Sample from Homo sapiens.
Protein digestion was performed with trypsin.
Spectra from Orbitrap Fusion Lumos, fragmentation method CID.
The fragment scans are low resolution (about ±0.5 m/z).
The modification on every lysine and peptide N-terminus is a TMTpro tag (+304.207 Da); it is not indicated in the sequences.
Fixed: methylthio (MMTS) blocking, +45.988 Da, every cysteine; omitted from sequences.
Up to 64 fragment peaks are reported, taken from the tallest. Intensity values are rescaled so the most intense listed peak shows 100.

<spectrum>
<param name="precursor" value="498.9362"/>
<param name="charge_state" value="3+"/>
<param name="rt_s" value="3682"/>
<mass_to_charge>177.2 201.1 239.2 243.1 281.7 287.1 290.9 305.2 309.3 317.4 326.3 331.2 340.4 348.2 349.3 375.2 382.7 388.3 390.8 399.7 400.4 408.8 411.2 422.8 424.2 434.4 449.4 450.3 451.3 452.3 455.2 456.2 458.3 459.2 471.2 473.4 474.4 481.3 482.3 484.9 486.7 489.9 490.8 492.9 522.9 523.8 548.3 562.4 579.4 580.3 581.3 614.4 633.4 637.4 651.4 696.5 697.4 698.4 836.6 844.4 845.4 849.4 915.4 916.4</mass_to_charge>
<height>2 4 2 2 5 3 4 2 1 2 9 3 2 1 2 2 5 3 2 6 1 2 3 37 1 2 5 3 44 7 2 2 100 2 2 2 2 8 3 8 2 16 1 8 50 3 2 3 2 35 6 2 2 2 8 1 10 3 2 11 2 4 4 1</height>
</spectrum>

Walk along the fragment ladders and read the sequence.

For the precursor at m/z 498.9362 in charge state 3+, the neutral mass is 1493.787 Da.

y ions: C-terminus first, starting mass water plus a proton (19.018):
y1 451.3: +432.3 = K(+304.21)
y2 580.3: +129.0 = E
y3 651.4: +71.1 = A
How far from the last y ion to MH+? 843.4 = a gap that this step does not resolve

The b ladder begins at 1.007 (a proton) and is read from the N-terminus:
b? 548.3: +547.3 = possibly D + Q, or E + N, or G + W, or R + S, after taking off the terminal +304.21 (order not shown)
b? 697.4: +149.1 = C(+45.99)
b? 844.4: +147.0 = F
b? 915.4: +71.0 = A
End of the b ladder to MH+ - H2O: 561.4 = possibly E + K(+304.21) (order not shown)

From these steps alone: [gap 547.3]CFAEK.

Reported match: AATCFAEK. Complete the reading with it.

Gap 547.3 -> [TMTpro]-AAT (547.329)
Total: 1493.787 Da calculated, 1493.787 Da from the precursor.

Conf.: firm, 99%
Identified fragments: y3^2 at 326.3, b4^2 at 349.3, y4^2 at 399.7, b5^2 at 422.8, y1 at 451.3, y1 13C at 452.3, b6^2 at 458.3, b7^2 at 522.9, b3 at 548.3, y2-18 at 562.4, y2 at 580.3, y2 13C at 581.3, y3 at 651.4, b4 at 697.4, b4 13C at 698.4, b5 at 844.4, b5 13C at 845.4, b6 at 915.4, b6 13C at 916.4